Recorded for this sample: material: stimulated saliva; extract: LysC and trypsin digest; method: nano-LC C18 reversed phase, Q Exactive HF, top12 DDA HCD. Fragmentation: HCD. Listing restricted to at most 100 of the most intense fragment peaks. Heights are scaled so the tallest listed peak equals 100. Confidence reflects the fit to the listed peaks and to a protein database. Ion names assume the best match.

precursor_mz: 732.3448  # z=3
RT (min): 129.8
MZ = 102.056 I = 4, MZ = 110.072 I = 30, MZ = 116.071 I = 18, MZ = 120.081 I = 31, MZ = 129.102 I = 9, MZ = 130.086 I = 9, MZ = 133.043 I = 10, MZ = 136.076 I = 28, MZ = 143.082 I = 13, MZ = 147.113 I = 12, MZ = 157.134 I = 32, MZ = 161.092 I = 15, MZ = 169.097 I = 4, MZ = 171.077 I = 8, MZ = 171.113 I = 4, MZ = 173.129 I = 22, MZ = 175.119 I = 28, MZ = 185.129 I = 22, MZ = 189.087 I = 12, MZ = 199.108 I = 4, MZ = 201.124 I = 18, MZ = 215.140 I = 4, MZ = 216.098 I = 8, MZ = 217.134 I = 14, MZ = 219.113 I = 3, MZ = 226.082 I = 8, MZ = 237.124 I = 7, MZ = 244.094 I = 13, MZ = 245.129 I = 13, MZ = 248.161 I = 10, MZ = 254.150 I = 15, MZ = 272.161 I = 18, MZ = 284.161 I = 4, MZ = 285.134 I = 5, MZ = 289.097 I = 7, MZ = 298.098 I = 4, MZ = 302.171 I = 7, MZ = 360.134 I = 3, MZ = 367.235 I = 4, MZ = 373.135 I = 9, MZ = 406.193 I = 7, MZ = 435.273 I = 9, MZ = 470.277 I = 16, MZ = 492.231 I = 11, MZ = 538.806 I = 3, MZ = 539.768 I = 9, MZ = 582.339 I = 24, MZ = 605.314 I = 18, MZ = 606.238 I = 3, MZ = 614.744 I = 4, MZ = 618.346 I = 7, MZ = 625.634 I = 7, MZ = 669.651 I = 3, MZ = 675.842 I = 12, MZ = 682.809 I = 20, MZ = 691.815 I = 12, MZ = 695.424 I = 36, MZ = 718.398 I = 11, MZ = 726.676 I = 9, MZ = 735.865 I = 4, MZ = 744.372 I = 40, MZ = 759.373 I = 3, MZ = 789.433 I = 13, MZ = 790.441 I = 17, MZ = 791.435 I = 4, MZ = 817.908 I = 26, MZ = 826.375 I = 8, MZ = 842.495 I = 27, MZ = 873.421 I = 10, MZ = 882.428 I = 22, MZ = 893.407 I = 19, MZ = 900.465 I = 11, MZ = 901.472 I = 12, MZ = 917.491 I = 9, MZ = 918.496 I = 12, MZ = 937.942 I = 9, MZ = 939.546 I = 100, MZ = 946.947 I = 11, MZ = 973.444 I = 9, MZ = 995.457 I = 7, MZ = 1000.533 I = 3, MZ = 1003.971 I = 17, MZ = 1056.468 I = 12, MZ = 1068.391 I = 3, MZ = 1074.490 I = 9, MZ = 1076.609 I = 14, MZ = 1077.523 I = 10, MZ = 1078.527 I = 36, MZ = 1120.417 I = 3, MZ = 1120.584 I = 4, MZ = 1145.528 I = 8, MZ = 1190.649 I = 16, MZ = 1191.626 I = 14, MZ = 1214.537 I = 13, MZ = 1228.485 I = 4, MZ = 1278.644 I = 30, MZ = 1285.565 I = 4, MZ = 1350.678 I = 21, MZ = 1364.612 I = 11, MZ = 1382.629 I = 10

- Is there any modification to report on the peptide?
  Yes. Modification(s): carbamidomethylation on C8.

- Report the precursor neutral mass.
  First m/z − 1.00728, then × 3: 2194.013 Da.

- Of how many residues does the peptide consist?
  Residues: 17.

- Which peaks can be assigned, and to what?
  [(175.119, "y1 +R"), (435.273, "y3 +FI"), (582.339, "y4 +F"), (695.424, "y5 +L"), (842.495, "y6 +F"), (939.546, "y7 +P"), (470.277, "y7++"), (1076.609, "y8 +H"), (538.806, "y8++"), (1190.649, "y9 +N"), (1350.678, "y10 +C(cam)"), (675.842, "y10++"), (744.372, "y11++ +H"), (817.908, "y12++ +F"), (882.428, "y13++ +E"), (946.947, "y14++ +E"), (1003.971, "y15++ +N"), (669.651, "y15+++"), (189.087, "b2 +ST"), (735.865, "y11-NH3++"), (873.421, "y13-H2O++"), (937.942, "y14-H2O++"), (995.457, "y15-NH3++"), (171.077, "b2-H2O"), (161.092, "a2"), (216.098, "TN internal"), (217.134, "PF-CO internal"), (226.082, "NE-H2O internal"), (244.094, "NE internal"), (245.129, "PF internal"), (285.134, "FH internal"), (298.098, "HC(cam) internal"), (373.135, "NEE internal"), (102.056, "imm E"), (110.072, "imm H"), (120.081, "imm F"), (133.043, "imm C(cam)")]

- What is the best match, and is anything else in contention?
  STNEEFHC(cam)NHPFLFFIR
Estimated confidence: very strong